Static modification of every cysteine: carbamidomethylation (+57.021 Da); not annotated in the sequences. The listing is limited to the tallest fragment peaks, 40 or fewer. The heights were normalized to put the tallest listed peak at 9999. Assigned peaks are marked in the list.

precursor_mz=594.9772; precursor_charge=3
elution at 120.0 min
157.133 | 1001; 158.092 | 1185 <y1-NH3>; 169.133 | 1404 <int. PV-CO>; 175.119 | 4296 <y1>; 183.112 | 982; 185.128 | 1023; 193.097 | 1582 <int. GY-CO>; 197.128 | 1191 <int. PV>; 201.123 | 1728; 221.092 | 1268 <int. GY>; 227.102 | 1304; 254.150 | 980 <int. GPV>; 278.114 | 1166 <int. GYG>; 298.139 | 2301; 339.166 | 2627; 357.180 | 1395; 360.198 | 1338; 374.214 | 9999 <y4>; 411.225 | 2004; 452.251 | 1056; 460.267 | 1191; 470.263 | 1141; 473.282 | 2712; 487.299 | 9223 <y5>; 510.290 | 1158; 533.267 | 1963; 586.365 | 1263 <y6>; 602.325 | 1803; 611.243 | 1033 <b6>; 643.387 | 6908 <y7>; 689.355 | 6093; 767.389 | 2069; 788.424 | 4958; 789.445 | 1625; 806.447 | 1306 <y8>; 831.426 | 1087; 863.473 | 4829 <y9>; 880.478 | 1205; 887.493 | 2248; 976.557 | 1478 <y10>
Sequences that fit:
- AGYDFGPVLGYGVLGAAR (99%)
Modifications: none | Calculated monoisotopic mass: 1781.9101 Da | Precursor mass error: -0.2 ppm | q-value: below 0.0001 | Source protein: Outer membrane protein, putative (SPO2133, Q5LRJ4) | Location: 102-119 | Protein's organism: Ruegeria pomeroyi | Observed mass: 1781.910 Da

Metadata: Organisms in this study: Alteromonas macleodii and Ruegeria pomeroyi DSS-3. Experimental condition: strain: DSS-3; material: cells; medium: acetate. Proteins were subjected to digestion with trypsin. Instrument for these spectra: Orbitrap Fusion.